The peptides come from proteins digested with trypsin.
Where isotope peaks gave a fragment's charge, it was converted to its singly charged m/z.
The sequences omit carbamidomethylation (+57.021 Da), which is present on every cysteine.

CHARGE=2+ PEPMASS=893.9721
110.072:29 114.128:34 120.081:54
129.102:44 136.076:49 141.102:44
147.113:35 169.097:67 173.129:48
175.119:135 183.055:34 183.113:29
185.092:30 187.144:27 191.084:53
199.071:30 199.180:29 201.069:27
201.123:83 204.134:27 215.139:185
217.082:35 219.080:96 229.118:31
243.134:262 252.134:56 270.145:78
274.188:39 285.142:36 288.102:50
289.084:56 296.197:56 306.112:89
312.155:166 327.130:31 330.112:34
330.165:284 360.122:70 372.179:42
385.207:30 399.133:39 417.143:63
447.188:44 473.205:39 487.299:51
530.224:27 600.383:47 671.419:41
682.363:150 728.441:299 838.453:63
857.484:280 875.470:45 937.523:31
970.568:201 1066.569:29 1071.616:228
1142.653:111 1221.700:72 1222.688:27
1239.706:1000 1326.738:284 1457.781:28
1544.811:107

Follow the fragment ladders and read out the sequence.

The precursor at m/z 893.9721, charge 2+, has a neutral mass of 1785.930 Da.

From a start of water plus a proton (19.018), the y ions read from the C-terminal end:
y1 175.119: +156.101 = R
y2 274.188: +99.069 = V
y4 487.299: +213.111 = a gap, perhaps G + R, or N + V
y5 600.383: +113.084 = L/I
y6 671.419: +71.036 = A
y7 728.441: +57.022 = G
y8 857.484: +129.043 = E
y9 970.568: +113.084 = L/I
y10 1071.616: +101.048 = T
y11 1142.653: +71.037 = A
y12 1239.706: +97.053 = P
y13 1326.738: +87.032 = S
y14 1457.781: +131.043 = M
y15 1544.811: +87.030 = S
Gap between the last y ion and the whole peptide (MH+): 242.13 = a gap, perhaps E + L/I, or K + N

b series, read from the N-terminus, beginning at a proton (1.007):
b2 243.134: +242.127 = a gap, perhaps E + L/I, or K + N
b3 330.165: +87.031 = S

Combined: {242.127}SMSPATLEGAL{213.111}VR. These steps give only the mass of each gap. Any L could be I.

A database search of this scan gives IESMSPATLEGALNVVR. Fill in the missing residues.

242.127: IE, 242.127 by calculation
213.111: NV, 213.111 by calculation
The whole peptide comes to 1785.929 Da, against 1785.930 measured.

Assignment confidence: 99%
Interpreted peaks: 1239.71 (y(12)), 728.44 (y(7)), 1326.74 (y(13)), 330.17 (b(3)), 857.48 (y(8)), 243.13 (b(2)), 1071.62 (y(10)), 970.57 (y(9)), 215.14 (a(2)), 312.16 (b(3)-H2O), 175.12 (y(1)), 1142.65 (y(11)), 1544.81 (y(15)), 219.08 (int(SM)), 306.11 (int(SMS)), 270.15 (int(PAT)), 1221.70 (y(12)-H2O), 169.10 (int(PA)), 252.13 (int(PAT-H2O)), 191.08 (int(SM-CO)), 487.30 (y(4)), 288.10 (int(SMS-H2O)), 600.38 (y(5)), 141.10 (int(PA-CO)), 671.42 (y(6)), 274.19 (y(2)), 217.08 (int(ES)), 185.09 (int(SP)), 199.07 (int(ES-H2O)), 1457.78 (y(14)), 201.07 (int(SM-H2O)), 1222.69 (y(12)-NH3), 530.22 (b(5)-H2O)